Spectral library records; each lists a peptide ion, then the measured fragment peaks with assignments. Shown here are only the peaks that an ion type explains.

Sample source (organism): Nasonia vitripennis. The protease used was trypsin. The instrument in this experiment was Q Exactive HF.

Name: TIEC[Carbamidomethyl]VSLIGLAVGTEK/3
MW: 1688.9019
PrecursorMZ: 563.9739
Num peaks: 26
129.10 35 y(1)-H2O
130.09 9 y(1)-NH3
147.11 18 y(1)
173.13 13 int. SL-CO
187.14 41 a(2)
197.13 30 b(2)-H2O
201.12 12 int. SL
215.14 19 b(2)
242.15 8 int. GLA
258.14 9 y(2)-H2O
276.15 6 y(2)
290.08 6 int. EC[Carbamidomethyl]
377.20 7 y(3)
416.21 11 y(4)-H2O
434.22 40 y(4)
533.29 38 y(5)
604.33 62 y(6)
672.30 17 b(6)-H2O
690.31 10 b(6)
717.41 20 y(7)
738.38 12 y(14)^2+
756.42 6 y(8)-H2O
774.43 100 y(8)
785.38 10 b(7)-H2O
803.39 9 b(7)
887.52 19 y(9)
Confidence: 0.99